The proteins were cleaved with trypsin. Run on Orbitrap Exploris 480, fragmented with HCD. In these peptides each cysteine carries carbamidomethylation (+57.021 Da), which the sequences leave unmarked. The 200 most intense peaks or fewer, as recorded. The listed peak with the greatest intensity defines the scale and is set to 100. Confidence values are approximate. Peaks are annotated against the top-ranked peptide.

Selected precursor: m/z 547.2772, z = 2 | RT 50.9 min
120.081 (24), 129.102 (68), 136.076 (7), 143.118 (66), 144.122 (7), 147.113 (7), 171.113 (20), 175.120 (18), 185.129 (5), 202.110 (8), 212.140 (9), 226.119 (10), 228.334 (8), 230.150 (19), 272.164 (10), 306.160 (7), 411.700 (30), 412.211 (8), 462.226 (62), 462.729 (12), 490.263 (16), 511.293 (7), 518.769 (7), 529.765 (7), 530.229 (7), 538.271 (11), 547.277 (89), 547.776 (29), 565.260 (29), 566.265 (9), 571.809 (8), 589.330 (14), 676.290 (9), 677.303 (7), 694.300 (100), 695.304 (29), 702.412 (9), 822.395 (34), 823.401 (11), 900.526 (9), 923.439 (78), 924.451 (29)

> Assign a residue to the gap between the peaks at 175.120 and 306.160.
The match is methionine (M): gap 131.040, residue mass 131.040.

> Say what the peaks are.
y_1 175.120, y_2 306.160, y_4 565.260, y_5 694.300, y_6 822.395, y_6^2 411.700, y_7 923.439, y_7^2 462.226, y_8^2 518.769, b_2 171.113, b_3 272.164, y_5-18 676.290, b_5-18 511.293, a_2 143.118, parent-18^2 538.271, parent^2 547.277, int(TK-18) 212.140, int(TK) 230.150, a_2+i 144.122, y_7^2+i 462.729, parent^2+i 547.776, y_4+i 566.265, y_5+i 695.304, y_6+i 823.401

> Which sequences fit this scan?
GITKECVMR
Posterior probability: 0.99

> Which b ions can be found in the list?
b2 and b3.

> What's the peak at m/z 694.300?
The peak at m/z 694.300 is the ion y_5, which here means the last 5 residues (ECVMR), charge 1+.